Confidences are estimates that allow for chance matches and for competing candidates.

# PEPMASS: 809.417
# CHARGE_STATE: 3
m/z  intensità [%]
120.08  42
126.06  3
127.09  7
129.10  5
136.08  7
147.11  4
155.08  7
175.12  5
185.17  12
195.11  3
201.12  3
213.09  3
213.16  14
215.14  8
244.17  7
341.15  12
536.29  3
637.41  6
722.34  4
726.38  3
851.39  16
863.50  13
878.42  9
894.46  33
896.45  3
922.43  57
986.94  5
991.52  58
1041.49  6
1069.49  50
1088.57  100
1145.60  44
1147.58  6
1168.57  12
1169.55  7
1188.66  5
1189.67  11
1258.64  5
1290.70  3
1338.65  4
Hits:
  H(cam)VLEADEAFVLGPPPASTSYLR, probability 0.45
  (cam)-HVLEADEAFVLGPPPASTSYLR, probability 0.20
  HVLE(cam)ADEAFVLGPPPASTSYLR, probability 0.05
Measured neutral mass: 2425.229 Da
Fragment annotation, assuming the first:
| m/z | ion |
|---|---|
| 120.08 | imm F |
| 127.09 | int. GP-CO |
| 136.08 | imm Y |
| 155.08 | int. GP |
| 175.12 | y1 |
| 185.17 | int. VL-CO |
| 195.11 | int. PP |
| 213.16 | int. VL |
| 536.29 | b4 |
| 722.34 | b6 |
| 726.38 | y6 |
| 851.39 | b7 |
| 894.46 | y8 |
| 922.43 | b8 |
| 991.52 | y9 |
| 1069.49 | b9 |
| 1088.57 | y10 |
| 1145.60 | y11 |
| 1168.57 | b10 |
| 1338.65 | b12 |

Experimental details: Source organism: Trypanosoma brucei. Conditions of this sample: material: cells; time: bloodstream form. Digest: trypsin. Instrument = Q Exactive. Where isotope peaks gave a fragment's charge, it was converted to its singly charged m/z.